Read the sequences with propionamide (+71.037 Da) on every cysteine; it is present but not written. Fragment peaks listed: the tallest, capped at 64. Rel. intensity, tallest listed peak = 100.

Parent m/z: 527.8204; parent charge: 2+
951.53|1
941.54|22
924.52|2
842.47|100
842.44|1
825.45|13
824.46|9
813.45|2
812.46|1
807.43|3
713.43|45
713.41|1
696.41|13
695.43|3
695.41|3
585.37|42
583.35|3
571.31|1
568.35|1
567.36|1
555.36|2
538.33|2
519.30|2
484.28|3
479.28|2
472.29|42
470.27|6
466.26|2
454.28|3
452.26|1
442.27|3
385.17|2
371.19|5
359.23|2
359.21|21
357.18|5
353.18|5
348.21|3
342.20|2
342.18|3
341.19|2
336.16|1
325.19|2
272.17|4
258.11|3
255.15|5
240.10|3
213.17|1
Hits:
- LVEQLLSPR (99%)
Elemental formula: C47H83N13O14 | Monoisotopic mass: 1053.6182 Da | Explained intensity: 91% | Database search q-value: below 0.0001 | Protein match: Isoform 2 of Septin-5 (SEPTIN5, Q99719-2) | Location: 11-19 | Organism: Homo sapiens | Precursor neutral mass: 1053.626 Da
Assigned peaks:
ion	m/z
y2-NH3	255.15
int. EQ	258.11
y2	272.17
y3-H2O	341.19
y3-NH3	342.18
b3	342.20
y6-H2O^2	348.21
int. EQL-H2O	353.18
int. VEQ	357.18
y3	359.21
int. EQL	371.19
b4-H2O	452.26
y4-H2O	454.28
b4	470.27
y4	472.29
int. EQLL	484.28
p-NH3^2	519.30
y5-H2O	567.36
y5-NH3	568.35
b5	583.35
y5	585.37
y6-H2O	695.41
y6-NH3	696.41
y6	713.43
y7-H2O	824.46
y7-NH3	825.45
y7	842.47
y8-NH3	924.52
y8	941.54

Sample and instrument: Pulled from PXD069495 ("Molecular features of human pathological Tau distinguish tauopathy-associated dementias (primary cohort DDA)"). The sample analysed here came from Homo sapiens. Conditions of this sample: material: cerebral cortex; clinical group: chronic traumatic encephalopathy; extract: sarkosyl-insoluble fraction. For digestion, trypsin was used. Mass spectrometer used: timsTOF Pro.